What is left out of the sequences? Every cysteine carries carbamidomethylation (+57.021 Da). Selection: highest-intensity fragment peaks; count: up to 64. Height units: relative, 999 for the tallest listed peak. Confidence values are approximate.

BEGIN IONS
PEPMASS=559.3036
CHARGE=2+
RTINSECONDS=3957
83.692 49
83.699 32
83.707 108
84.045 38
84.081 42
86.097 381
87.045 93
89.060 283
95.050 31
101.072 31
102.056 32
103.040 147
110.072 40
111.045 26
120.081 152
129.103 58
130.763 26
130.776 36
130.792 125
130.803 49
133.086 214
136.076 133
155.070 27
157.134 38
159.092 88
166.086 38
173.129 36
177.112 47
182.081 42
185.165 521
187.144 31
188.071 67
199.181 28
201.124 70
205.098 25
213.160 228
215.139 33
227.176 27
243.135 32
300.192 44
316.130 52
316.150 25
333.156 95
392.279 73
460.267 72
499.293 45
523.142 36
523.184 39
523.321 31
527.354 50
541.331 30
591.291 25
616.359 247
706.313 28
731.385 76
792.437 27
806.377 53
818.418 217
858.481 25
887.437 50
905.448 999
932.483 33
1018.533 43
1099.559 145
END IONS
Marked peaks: 460.27 -> y3 +WRV, 616.36 -> y5 +GV, 731.39 -> y6 +D, 818.42 -> y7 +S, 905.45 -> y8 +S, 1018.53 -> y9 +L, 213.16 -> b2 +VL, 300.19 -> b3 +S, 887.44 -> y8-H2O, 185.17 -> a2, 173.13 -> int. LS-CO, 201.12 -> int. LS, 86.10 -> imm(L/I), 159.09 -> imm(W)
Candidate: VLSSDGVWRV [99%]
Elemental formula: C50H80N14O15; Theoretical neutral mass: 1116.5928 Da; Precursor error: -0.1 ppm; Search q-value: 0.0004; Protein: Protein misato homolog 1 (MSTO1, Q9BUK6); Location: 124-133; Observed mass: 1116.593 Da; Residues whose order the peaks leave open: G6-V7, W8-V10

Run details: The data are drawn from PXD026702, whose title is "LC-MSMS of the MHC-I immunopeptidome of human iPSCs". Organism(s): Homo sapiens. Conditions of this sample: strain: Fibro-iPSC; material: cells; treatment: interferon gamma; dose: 40 ng/mL; time: 72 hours; extract: MHC class I immunoprecipitation (W6/32). Protease digestion: not performed. MS instrument: Q Exactive HF.